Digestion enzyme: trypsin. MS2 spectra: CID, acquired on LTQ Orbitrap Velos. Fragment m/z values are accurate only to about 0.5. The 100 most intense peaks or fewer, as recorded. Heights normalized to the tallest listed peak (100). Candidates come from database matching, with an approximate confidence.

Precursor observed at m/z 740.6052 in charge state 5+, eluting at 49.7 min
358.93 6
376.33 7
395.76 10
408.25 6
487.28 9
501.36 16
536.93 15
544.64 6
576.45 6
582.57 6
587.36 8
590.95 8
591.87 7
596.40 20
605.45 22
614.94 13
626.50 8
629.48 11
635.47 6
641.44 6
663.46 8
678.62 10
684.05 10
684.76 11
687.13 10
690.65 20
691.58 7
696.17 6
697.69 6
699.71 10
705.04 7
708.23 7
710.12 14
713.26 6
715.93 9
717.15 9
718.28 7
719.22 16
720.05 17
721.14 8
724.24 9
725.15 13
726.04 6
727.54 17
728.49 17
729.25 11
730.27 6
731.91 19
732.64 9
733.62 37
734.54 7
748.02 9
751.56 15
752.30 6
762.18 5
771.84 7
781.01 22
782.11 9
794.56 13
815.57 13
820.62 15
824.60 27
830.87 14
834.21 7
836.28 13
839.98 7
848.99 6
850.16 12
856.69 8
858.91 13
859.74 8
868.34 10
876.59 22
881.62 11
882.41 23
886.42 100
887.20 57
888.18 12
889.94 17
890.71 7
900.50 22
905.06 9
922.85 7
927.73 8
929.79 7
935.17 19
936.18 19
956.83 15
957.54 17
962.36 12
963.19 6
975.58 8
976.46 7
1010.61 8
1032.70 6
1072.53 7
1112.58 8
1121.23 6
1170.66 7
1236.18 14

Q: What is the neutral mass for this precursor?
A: The value is 3697.990 Da, the product of (m/z − 1.00728) and 5.

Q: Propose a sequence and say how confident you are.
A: (tmt)-EK(tmt)VWAHYEERPVEEVMPVLEEK(tmt)ER (confidence 0.99)

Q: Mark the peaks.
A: y6 1032.70, y11^2+ 794.56, y12^2+ 858.91, y15^3+ 690.65, y16^3+ 733.62, y21^3+ 962.36, b3 815.57, b4^2+ 501.36, b5 1072.53, b5^2+ 536.93, b6^2+ 605.45, b7^2+ 687.13, b8^2+ 751.56, b14^2+ 1121.23, b15^2+ 1170.66, b16^2+ 1236.18

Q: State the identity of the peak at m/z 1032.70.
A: That's y6 at m/z 1032.70, in other words the last 6 residues (LEEKER), charge 1+.

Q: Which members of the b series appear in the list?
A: b3, b4, b5, b6, b7, b8, b14, b15 and b16.

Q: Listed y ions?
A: y6, y11, y12, y15, y16 and y21.